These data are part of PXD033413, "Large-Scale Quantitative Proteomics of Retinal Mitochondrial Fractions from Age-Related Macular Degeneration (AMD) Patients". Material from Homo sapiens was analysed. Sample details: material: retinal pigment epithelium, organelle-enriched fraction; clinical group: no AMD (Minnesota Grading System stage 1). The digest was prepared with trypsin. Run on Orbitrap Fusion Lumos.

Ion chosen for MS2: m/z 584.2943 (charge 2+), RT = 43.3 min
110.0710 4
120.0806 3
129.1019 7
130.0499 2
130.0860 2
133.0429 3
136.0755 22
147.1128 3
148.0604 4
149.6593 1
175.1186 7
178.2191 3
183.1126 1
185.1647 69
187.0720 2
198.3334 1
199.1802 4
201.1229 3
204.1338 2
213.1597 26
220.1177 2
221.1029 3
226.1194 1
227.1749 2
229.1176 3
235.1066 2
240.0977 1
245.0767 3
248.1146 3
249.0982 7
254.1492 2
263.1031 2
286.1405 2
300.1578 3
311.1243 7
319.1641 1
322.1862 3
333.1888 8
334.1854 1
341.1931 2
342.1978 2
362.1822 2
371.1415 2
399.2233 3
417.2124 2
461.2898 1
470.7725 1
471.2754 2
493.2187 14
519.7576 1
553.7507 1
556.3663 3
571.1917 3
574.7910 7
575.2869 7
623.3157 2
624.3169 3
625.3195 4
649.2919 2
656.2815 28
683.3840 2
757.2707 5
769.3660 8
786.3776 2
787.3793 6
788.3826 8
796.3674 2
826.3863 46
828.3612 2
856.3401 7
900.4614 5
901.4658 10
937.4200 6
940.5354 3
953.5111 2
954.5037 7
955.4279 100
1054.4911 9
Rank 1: LVEGLYC[Carbamidomethyl]GTR
Reliability: firm, 99%
Alternative assignments: none close
Modifications: carbamidomethylation on C7 | Formula: C50H82N14O16S | Precursor error: -1.2 ppm | Backbone bonds with an ion: 8 of 9 | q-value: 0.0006 | Taxon: Homo sapiens | Peptide ends: one end was not made by the enzyme | Order not shown by the fragments: G8-T9
Interpreted peaks: 133.0429 (immonium C(cam)), 136.0755 (immonium Y), 175.1186 (y1), 185.1647 (a2), 187.0720 (internal-EG), 201.1229 (internal-VE-CO), 213.1597 (b2), 229.1176 (internal-VE), 286.1405 (internal-VEG), 333.1888 (y3), 342.1978 (b3), 399.2233 (b4), 493.2187 (y4), 575.2869 (prec-H2O++), 656.2815 (y5), 769.3660 (y6), 826.3863 (y7), 937.4200 (y8-H2O), 955.4279 (y8), 1054.4911 (y9)